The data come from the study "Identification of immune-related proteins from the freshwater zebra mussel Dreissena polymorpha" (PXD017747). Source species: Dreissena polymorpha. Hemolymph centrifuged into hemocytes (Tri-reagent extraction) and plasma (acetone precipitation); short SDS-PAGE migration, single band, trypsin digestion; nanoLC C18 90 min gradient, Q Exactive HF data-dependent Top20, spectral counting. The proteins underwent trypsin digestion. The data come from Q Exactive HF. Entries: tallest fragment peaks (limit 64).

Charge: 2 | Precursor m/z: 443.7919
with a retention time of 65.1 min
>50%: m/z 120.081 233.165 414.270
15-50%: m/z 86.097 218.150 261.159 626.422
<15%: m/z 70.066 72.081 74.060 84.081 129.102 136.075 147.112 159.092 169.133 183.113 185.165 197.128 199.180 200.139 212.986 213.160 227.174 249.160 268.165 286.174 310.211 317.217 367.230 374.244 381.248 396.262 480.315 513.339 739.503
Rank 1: FLLVPVAK [0.99]
Elemental formula: C45H75N9O9; Calculated mass: 885.5688 Da; Precursor mass error: +0.5 ppm; Share of listed intensity explained: 95%; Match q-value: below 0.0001; From protein: Protein HTATIP2 (DPMN_006540, A0A9D4RXK1); Position in protein: 228-235; Taxon: Dreissena polymorpha
Marked peaks: 147.112: y1, 218.150: y2, 317.217: y3, 414.270: y4, 513.339: y5, 626.422: y6, 739.503: y7, 261.159: b2, 374.244: b3, 129.102: y1-18, 200.139: y2-18, 396.262: y4-18, 233.165: a2, 169.133: VP-28 internal, 185.165: LV-28 internal, 197.128: VP internal, 199.180: LL-28 internal, 213.160: LV internal, 227.174: LL internal, 268.165: PVA internal, 310.211: LVP internal, 70.066: immonium P, 72.081: immonium V, 84.081: immonium K-17, 86.097: immonium L/I, 120.081: immonium F